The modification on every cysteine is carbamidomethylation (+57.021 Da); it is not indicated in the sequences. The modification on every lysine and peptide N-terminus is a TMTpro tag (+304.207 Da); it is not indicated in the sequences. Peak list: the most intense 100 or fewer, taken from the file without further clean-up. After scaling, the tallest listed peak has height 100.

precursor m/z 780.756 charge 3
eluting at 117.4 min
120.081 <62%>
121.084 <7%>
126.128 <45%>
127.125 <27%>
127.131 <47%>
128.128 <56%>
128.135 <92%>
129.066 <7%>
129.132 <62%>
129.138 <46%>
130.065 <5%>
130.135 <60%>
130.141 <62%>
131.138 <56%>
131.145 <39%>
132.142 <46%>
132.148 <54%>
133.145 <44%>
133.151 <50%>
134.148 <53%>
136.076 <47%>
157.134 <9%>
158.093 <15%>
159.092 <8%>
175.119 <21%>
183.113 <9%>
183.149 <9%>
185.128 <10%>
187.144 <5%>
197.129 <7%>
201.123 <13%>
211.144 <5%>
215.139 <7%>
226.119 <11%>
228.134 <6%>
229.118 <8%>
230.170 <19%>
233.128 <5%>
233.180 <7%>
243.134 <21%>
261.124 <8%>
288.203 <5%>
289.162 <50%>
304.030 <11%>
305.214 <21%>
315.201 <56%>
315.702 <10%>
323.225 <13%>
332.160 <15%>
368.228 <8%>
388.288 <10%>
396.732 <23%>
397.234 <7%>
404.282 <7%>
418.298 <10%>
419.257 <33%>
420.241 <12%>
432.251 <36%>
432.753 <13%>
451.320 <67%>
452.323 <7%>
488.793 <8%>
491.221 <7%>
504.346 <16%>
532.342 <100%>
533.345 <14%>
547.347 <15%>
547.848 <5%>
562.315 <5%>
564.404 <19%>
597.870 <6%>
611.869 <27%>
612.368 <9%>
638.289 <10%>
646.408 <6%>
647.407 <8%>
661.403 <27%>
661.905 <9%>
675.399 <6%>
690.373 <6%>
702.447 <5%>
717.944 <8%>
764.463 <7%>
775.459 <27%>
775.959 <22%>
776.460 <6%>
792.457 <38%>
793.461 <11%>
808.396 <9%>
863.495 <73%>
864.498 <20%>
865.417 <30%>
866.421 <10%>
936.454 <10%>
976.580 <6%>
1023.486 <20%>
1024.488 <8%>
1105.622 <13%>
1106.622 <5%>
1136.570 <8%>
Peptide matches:
1. NIPYALEVLSAGGLFSDGGR, probability 99%
Mods: only the fixed ones; Chemical formula: C99[13C]7H167N25[15N]2O32; Calculated mass: 2339.2446 Da; Share of listed intensity explained: 74%; Bonds covered: 15 of 19; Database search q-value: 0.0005; Protein match: Fatty-acid amide hydrolase 1 (Faah, P97612); Position in protein: 367-386; Stretches of unproven order: P3-Y4, G13-L14, S16-D17
Ion assignments: 175.119 (y1 +R), 289.162 (y3 +GG), 491.221 (y5 +SD), 638.289 (y6 +F), 808.396 (y8 +GL), 865.417 (y9 +G), 936.454 (y10 +A), 1023.486 (y11 +S), 1136.570 (y12 +L), 419.257 (b1 +N), 532.342 (b2 +I), 792.457 (b4 +PY), 863.495 (b5 +A), 976.580 (b6 +L), 1105.622 (b7 +E), 158.093 (y1-NH3), 504.346 (a2), 764.463 (a4), 129.066 (int AG), 157.134 (int AL-CO), 183.113 (int LS-H2O), 183.149 (int IP-CO), 185.128 (int AL), 201.123 (int LS), 211.144 (int IP), 215.139 (int LE-CO), 228.134 (int GGL), 229.118 (int EV), 233.128 (int PY-CO), 243.134 (int LE), 261.124 (int PY), 332.160 (int PYA), 120.081 (Imm-F), 136.076 (Imm-Y), 305.214 (whole tag), 126.128 (tag reporter), 127.125 (tag reporter), 127.131 (tag reporter), 128.128 (tag reporter), 128.135 (tag reporter), 129.132 (tag reporter), 129.138 (tag reporter), 130.135 (tag reporter), 130.141 (tag reporter), 131.138 (tag reporter), 131.145 (tag reporter), 132.142 (tag reporter), 132.148 (tag reporter), 133.145 (tag reporter), 133.151 (tag reporter), 134.148 (tag reporter), 121.084 (Imm-F isotope), 533.345 (b2 isotope), 793.461 (b4 isotope), 864.498 (b5 isotope), 866.421 (y9 isotope), 1024.488 (y11 isotope), 1106.622 (b7 isotope)

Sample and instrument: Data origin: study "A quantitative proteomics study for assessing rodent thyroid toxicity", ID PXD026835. Sample organism: Rattus norvegicus. The protease here was trypsin. MS2 spectra: HCD, acquired on Q Exactive HF.